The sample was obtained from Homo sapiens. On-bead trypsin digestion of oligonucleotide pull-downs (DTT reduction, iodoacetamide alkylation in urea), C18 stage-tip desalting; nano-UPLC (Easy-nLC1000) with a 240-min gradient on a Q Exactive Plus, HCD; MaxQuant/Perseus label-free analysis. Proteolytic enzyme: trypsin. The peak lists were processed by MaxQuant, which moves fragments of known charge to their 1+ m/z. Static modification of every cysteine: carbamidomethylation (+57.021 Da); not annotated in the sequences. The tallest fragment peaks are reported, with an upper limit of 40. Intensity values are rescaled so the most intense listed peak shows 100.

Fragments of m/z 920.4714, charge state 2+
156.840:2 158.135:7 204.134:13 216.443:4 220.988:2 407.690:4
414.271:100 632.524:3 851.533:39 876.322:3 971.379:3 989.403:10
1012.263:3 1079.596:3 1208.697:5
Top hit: ATNESEDEIPQLVPIGK
Confidence in the match: 90%
PTMs: none
Chemical formula: C79H130N20O30
Matched intensity: 84%
Bonds covered: 5 of 16
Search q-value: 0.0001
Protein: Ribosomal L1 domain-containing protein 1 (RSL1D1, O76021)
Protein positions: 357-373
Organism: Homo sapiens
Measured neutral mass: 1838.928 Da
Peaks accounted for: y2 = 204.13; y4 = 414.27; y8 = 851.53; y11 = 1208.70; b8 = 876.32; b9 = 989.40